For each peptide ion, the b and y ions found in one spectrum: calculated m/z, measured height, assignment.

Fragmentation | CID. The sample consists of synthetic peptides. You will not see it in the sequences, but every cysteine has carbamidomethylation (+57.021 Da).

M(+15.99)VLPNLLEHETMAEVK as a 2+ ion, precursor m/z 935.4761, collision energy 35
360.195 16% = b_3;
375.224 1% = y_3;
446.261 6% = y_4;
457.248 1% = b_4;
472.729 2% = y_8^2+;
532.284 1% = b_9^2+;
537.250 1% = y_9^2+;
577.301 2% = y_5;
647.329 2% = b_11^2+;
650.334 1% = y_11^2+;
678.349 9% = y_6;
684.375 5% = b_6;
707.356 3% = y_12^2+;
712.849 3% = b_12^2+;
748.368 7% = b_13^2+;
755.882 100% = y_13^2+;
797.459 6% = b_7;
807.392 10% = y_7;
812.424 59% = y_14^2+;
812.889 59% = b_14^2+;
862.423 7% = b_15^2+;
926.502 62% = b_8;
944.451 14% = y_8;
1063.560 4% = b_9;
1073.493 23% = y_9;
1186.577 22% = y_10;
1192.603 6% = b_10;
1293.651 5% = b_11;
1299.661 13% = y_11;
1413.704 5% = y_12;
1424.691 8% = b_12;
1495.728 7% = b_13;
1510.757 80% = y_13;
1623.841 7% = y_14;
1624.771 19% = b_14;
1722.909 4% = y_15;
1723.839 8% = b_15

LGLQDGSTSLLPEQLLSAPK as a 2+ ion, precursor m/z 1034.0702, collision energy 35
315.203 1% = y_3;
402.235 2% = y_4;
412.255 2% = b_4;
515.319 2% = y_5;
527.282 4% = b_5;
548.324 1% = y_10^2+;
584.304 1% = b_6;
628.403 2% = y_6;
648.382 1% = y_12^2+;
671.336 2% = b_7;
698.906 1% = y_13^2+;
742.422 1% = y_14^2+;
756.461 2% = y_7;
770.933 1% = y_15^2+;
772.384 1% = b_8;
828.446 1% = y_16^2+;
859.416 2% = b_9;
885.504 2% = y_8;
892.475 2% = y_17^2+;
949.017 3% = y_18^2+;
972.500 7% = b_10;
977.528 1% = y_19^2+;
982.557 100% = y_9;
1085.584 14% = b_11;
1095.641 39% = y_10;
1182.636 1% = b_12;
1208.725 12% = y_11;
1295.757 15% = y_12;
1311.679 1% = b_13;
1396.805 12% = y_13;
1439.738 1% = b_14;
1483.837 3% = y_14;
1540.858 9% = y_15;
1552.822 2% = b_15;
1655.885 5% = y_16;
1665.906 2% = b_16;
1752.938 1% = b_17;
1783.944 1% = y_17;
1823.975 4% = b_18;
1897.028 1% = y_18;
1921.028 1% = b_19

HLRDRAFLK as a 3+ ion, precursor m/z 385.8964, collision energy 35
126.079 1% = b_2^2+;
147.113 11% = y_1;
204.129 1% = b_3^2+;
204.136 1% = y_3^2+;
251.150 2% = b_2;
260.197 1% = y_2;
261.643 4% = b_4^2+;
317.705 18% = y_5^2+;
339.693 66% = b_5^2+;
375.212 15% = b_6^2+;
375.219 15% = y_6^2+;
407.251 2% = b_3;
407.265 2% = y_3;
448.746 32% = b_7^2+;
453.269 3% = y_7^2+;
478.302 3% = y_4;
505.288 100% = b_8^2+;
509.811 10% = y_8^2+;
522.278 11% = b_4;
634.404 1% = y_5;
678.379 1% = b_5;
749.417 1% = b_6;
749.430 1% = y_6;
896.485 1% = b_7;
905.532 1% = y_7

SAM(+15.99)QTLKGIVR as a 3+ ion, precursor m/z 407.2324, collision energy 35
137.597 1% = y_2^2+;
159.076 6% = b_2;
175.119 1% = y_1;
222.650 1% = y_4^2+;
274.187 1% = y_2;
286.698 4% = y_5^2+;
306.112 1% = b_3;
343.240 2% = y_6^2+;
387.271 1% = y_3;
388.702 3% = b_7^2+;
393.763 2% = y_7^2+;
417.213 1% = b_8^2+;
434.170 1% = b_4;
444.293 6% = y_4;
457.793 10% = y_8^2+;
473.755 1% = b_9^2+;
523.289 1% = b_10^2+;
531.310 100% = y_9^2+;
535.218 1% = b_5;
566.829 8% = y_10^2+;
572.388 1% = y_5;
648.302 1% = b_6;
685.472 1% = y_6;
776.397 1% = b_7;
786.520 1% = y_7;
833.419 1% = b_8;
914.578 1% = y_8;
946.503 1% = b_9

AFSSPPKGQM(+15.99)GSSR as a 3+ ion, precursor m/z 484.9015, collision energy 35
175.095 1% = y_3^2+;
175.119 1% = y_1;
219.113 15% = b_2;
262.151 1% = y_2;
277.124 1% = y_5^2+;
306.145 4% = b_3;
341.153 1% = y_6^2+;
349.183 1% = y_3;
358.192 1% = b_7^2+;
369.664 1% = y_7^2+;
393.177 5% = b_4;
406.204 83% = y_4;
482.237 1% = y_9^2+;
490.230 1% = b_5;
524.250 1% = b_10^2+;
530.764 61% = y_10^2+;
552.761 1% = b_11^2+;
553.240 1% = y_5;
574.280 23% = y_11^2+;
587.282 1% = b_6;
596.277 1% = b_12^2+;
617.796 100% = y_12^2+;
681.298 1% = y_6;
691.330 1% = y_13^2+;
715.377 1% = b_7;
738.320 1% = y_7;
772.399 1% = b_8;
866.415 1% = y_8;
900.457 1% = b_9;
963.468 1% = y_9;
1060.520 1% = y_10

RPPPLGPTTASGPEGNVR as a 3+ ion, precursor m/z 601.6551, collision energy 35
175.119 1% = y_1;
176.111 1% = b_3^2+;
194.619 1% = y_3^2+;
223.130 1% = y_4^2+;
224.637 1% = b_4^2+;
254.161 5% = b_2;
274.187 2% = y_2;
281.179 1% = b_5^2+;
287.651 1% = y_5^2+;
309.690 1% = b_6^2+;
336.177 34% = y_6^2+;
351.214 1% = b_3;
358.216 1% = b_7^2+;
364.688 16% = y_7^2+;
388.230 2% = y_3;
408.740 21% = b_8^2+;
443.723 5% = y_9^2+;
445.252 13% = y_4;
448.267 1% = b_4;
459.264 11% = b_9^2+;
494.246 3% = y_10^2+;
494.782 77% = b_10^2+;
538.298 69% = b_11^2+;
544.770 1% = y_11^2+;
561.351 5% = b_5;
566.809 100% = b_12^2+;
574.294 6% = y_5;
593.297 3% = y_12^2+;
615.336 2% = b_13^2+;
618.372 6% = b_6;
621.807 2% = y_13^2+;
671.347 89% = y_6;
678.349 1% = y_14^2+;
679.857 13% = b_14^2+;
708.367 4% = b_15^2+;
715.425 1% = b_7;
726.876 1% = y_15^2+;
728.369 55% = y_7;
765.389 5% = b_16^2+;
775.402 16% = y_16^2+;
815.401 72% = y_8;
816.473 24% = b_8;
823.928 1% = y_17^2+;
886.438 9% = y_9;
917.520 6% = b_9;
987.485 2% = y_10;
988.557 9% = b_10;
1075.589 7% = b_11;
1088.533 1% = y_11;
1132.611 10% = b_12;
1185.586 1% = y_12;
1242.607 1% = y_13

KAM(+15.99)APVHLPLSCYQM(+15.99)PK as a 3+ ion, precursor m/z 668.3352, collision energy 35
196.104 1% = y_3^2+;
244.166 2% = y_2;
258.136 1% = b_5^2+;
341.665 1% = y_5^2+;
347.175 1% = b_3;
376.200 67% = b_7^2+;
391.201 3% = y_3;
421.680 1% = y_6^2+;
432.742 47% = b_8^2+;
465.196 1% = y_7^2+;
481.268 4% = b_9^2+;
515.265 2% = b_5;
519.260 4% = y_4;
521.738 1% = y_8^2+;
537.810 20% = b_10^2+;
570.265 100% = y_9^2+;
614.333 27% = b_6;
626.807 32% = y_10^2+;
661.341 2% = b_12^2+;
682.323 5% = y_5;
695.336 3% = y_11^2+;
742.873 5% = b_13^2+;
744.871 1% = y_12^2+;
751.392 23% = b_7;
793.397 6% = y_13^2+;
842.354 7% = y_6;
864.476 50% = b_8;
880.420 13% = b_15^2+;
928.946 1% = b_16^2+;
929.386 21% = y_7;
937.952 28% = y_16^2+;
961.529 1% = b_9;
1042.470 4% = y_8;
1074.613 1% = b_10;
1139.522 60% = y_9;
1161.645 1% = b_11;
1252.606 2% = y_10;
1389.665 1% = y_11;
1484.739 1% = b_13;
1656.824 1% = y_14

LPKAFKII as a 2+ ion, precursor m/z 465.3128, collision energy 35
132.102 2% = y_1;
205.642 1% = b_4^2+;
211.144 6% = b_2;
245.186 9% = y_2;
260.678 2% = y_4^2+;
279.176 1% = b_5^2+;
339.239 7% = b_3;
343.223 11% = b_6^2+;
360.244 88% = y_6^2+;
373.281 7% = y_3;
399.765 52% = b_7^2+;
408.771 100% = y_7^2+;
410.276 9% = b_4;
520.349 9% = y_4;
557.345 6% = b_5;
591.386 22% = y_5;
685.440 22% = b_6;
719.481 19% = y_6;
798.524 14% = b_7;
816.534 7% = y_7

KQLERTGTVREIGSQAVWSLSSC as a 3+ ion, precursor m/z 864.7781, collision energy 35
250.147 1% = b_4^2+;
257.161 1% = b_2;
266.081 5% = y_2;
328.198 1% = b_5^2+;
353.113 8% = y_3;
370.245 1% = b_3;
407.233 1% = b_7^2+;
466.197 5% = y_4;
499.287 1% = b_4;
507.291 2% = b_9^2+;
553.229 8% = y_5;
585.341 6% = b_10^2+;
649.862 6% = b_11^2+;
655.389 3% = b_5;
706.404 12% = b_12^2+;
734.915 6% = b_13^2+;
739.308 22% = y_6;
756.436 2% = b_6;
778.431 7% = b_14^2+;
790.380 5% = y_14^2+;
813.458 3% = b_7;
838.376 8% = y_7;
842.460 23% = b_15^2+;
877.979 14% = b_16^2+;
890.438 2% = y_16^2+;
909.413 2% = y_8;
914.505 7% = b_8;
918.949 6% = y_17^2+;
927.513 100% = b_17^2+;
969.473 2% = y_18^2+;
1013.574 3% = b_9;
1020.553 75% = b_18^2+;
1037.472 2% = y_9;
1047.523 4% = y_19^2+;
1064.069 19% = b_19^2+;
1112.045 7% = y_20^2+;
1120.611 82% = b_20^2+;
1124.504 2% = y_10;
1164.127 28% = b_21^2+;
1168.587 8% = y_21^2+;
1181.526 3% = y_11;
1207.643 22% = b_22^2+;
1232.616 26% = y_22^2+;
1294.610 1% = y_12;
1298.718 1% = b_11;
1411.802 1% = b_12;
1423.652 1% = y_13;
1468.823 1% = b_13;
1555.855 1% = b_14;
1579.753 1% = y_14

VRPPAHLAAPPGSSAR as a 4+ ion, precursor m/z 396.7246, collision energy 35
167.098 1% = y_3^2+;
175.119 1% = y_1;
177.118 1% = b_3^2+;
210.614 4% = y_4^2+;
220.131 1% = b_6^3+;
239.124 1% = y_5^2+;
246.156 2% = y_2;
256.177 1% = b_2;
257.826 1% = b_7^3+;
261.163 1% = b_5^2+;
287.651 1% = y_6^2+;
305.184 1% = b_9^3+;
329.693 6% = b_6^2+;
333.188 5% = y_3;
336.177 2% = y_7^2+;
337.535 15% = b_10^3+;
353.230 1% = b_3;
355.193 1% = y_11^3+;
369.886 7% = b_11^3+;
371.696 1% = y_8^2+;
386.235 3% = b_7^2+;
388.893 13% = b_12^3+;
407.214 1% = y_9^2+;
417.903 3% = b_13^3+;
420.220 6% = y_4;
421.753 4% = b_8^2+;
443.574 1% = y_14^3+;
446.914 1% = b_14^3+;
450.282 1% = b_4;
457.272 100% = b_9^2+;
463.756 1% = y_10^2+;
477.242 12% = y_5;
495.608 1% = y_15^3+;
505.798 22% = b_10^2+;
521.319 2% = b_5;
532.286 1% = y_11^2+;
554.325 1% = b_11^2+;
567.804 1% = y_12^2+;
574.294 4% = y_6;
582.835 11% = b_12^2+;
616.331 1% = y_13^2+;
626.352 1% = b_13^2+;
658.378 1% = b_6;
669.867 1% = b_14^2+;
705.386 1% = b_15^2+;
813.421 1% = y_9;
913.537 1% = b_9

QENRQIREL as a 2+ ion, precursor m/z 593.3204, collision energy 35
258.108 1% = b_2;
261.145 1% = y_2;
372.151 1% = b_3;
385.201 2% = b_6^2+;
417.246 10% = y_3;
463.252 29% = b_7^2+;
464.770 100% = y_7^2+;
527.773 76% = b_8^2+;
528.253 76% = b_4;
529.291 11% = y_8^2+;
530.330 7% = y_4;
656.311 3% = b_5;
658.388 6% = y_5;
769.395 4% = b_6;
925.496 1% = b_7;
928.532 1% = y_7;
1057.575 1% = y_8

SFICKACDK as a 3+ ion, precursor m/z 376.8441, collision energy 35
147.113 1% = y_1;
235.108 15% = b_2;
247.107 1% = y_4^2+;
262.140 1% = y_2;
311.155 1% = y_5^2+;
348.192 3% = b_3;
354.181 1% = b_6^2+;
391.170 10% = y_6^2+;
422.170 1% = y_3;
434.196 1% = b_7^2+;
447.712 100% = y_7^2+;
491.710 1% = b_8^2+;
493.208 1% = y_4;
508.222 2% = b_4;
521.246 5% = y_8^2+;
621.302 1% = y_5;
636.317 1% = b_5;
781.333 1% = y_6

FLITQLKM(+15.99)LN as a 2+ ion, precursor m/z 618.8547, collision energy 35
246.145 12% = y_2;
261.160 59% = b_2;
374.244 22% = b_3;
381.713 2% = y_6^2+;
393.180 11% = y_3;
422.768 2% = b_7^2+;
432.236 4% = y_7^2+;
475.292 18% = b_4;
488.778 34% = y_8^2+;
496.286 79% = b_8^2+;
521.275 90% = y_4;
545.320 5% = y_9^2+;
552.828 56% = b_9^2+;
603.350 24% = b_5;
634.359 62% = y_5;
716.434 48% = b_6;
762.418 33% = y_6;
844.529 28% = b_7;
863.466 100% = y_7;
976.550 54% = y_8;
991.565 53% = b_8;
1089.634 1% = y_9;
1104.649 68% = b_9